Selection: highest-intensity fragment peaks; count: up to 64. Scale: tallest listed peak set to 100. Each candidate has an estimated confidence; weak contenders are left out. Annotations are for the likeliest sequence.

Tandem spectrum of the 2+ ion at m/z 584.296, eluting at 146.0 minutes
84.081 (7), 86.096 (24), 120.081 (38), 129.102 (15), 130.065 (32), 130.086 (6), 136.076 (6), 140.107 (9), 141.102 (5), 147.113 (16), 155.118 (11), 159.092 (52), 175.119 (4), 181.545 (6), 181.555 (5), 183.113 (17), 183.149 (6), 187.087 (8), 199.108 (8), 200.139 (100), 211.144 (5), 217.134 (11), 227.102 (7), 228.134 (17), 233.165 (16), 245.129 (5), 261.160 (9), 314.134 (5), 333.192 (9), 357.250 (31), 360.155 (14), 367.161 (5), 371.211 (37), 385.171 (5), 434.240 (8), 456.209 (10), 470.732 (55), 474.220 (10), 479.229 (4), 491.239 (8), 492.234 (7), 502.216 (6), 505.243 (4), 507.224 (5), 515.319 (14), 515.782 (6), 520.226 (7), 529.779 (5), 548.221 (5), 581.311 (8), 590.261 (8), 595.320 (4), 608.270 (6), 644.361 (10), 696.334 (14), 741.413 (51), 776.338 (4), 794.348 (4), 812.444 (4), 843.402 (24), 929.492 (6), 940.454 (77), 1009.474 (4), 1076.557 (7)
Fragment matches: y1 (147.113), y2 (333.192), y3 (434.240), y4 (581.311), y5 (696.334), y6 (843.402), y7 (940.454), y7++ (470.732), b2 (228.134), y1-H2O (129.102), y1-NH3 (130.086), a2 (200.139), int(LP-CO) (183.149), int(LP) (211.144), int(PF-CO) (217.134), int(PF) (245.129), int(PFD) (360.155), int(PFDF) (507.224), int(PFDFT) (608.270), int(PFDFTW) (794.348), imm. K-NH3 (84.081), imm. L/I (86.096), imm. F (120.081), imm. W (159.092)
Call: NLPFDFTWK
Estimated probability: 99%
Alternative assignments: none
Molecular formula: C58H78N12O14; Monoisotopic mass: 1166.5760 Da; Share of listed intensity explained: 56%; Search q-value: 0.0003; From protein: Heterogeneous nuclear ribonucleoprotein M (HNRNPM, P52272); Measured neutral mass: 1166.577 Da; Order not shown by the fragments: N1-L2

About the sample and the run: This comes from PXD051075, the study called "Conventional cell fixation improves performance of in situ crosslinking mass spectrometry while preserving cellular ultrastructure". Species listed for the study: Escherichia coli and Homo sapiens. Experimental condition: strain: A549; material: cells; treatment: 4% formaldehyde fixation; dose: 1 mM labeling reagent; time: 30 min labeling; medium: Ham's F-12K with 10% FBS. The protein sample was treated with trypsin for digestion. Measured on Orbitrap Eclipse (HCD).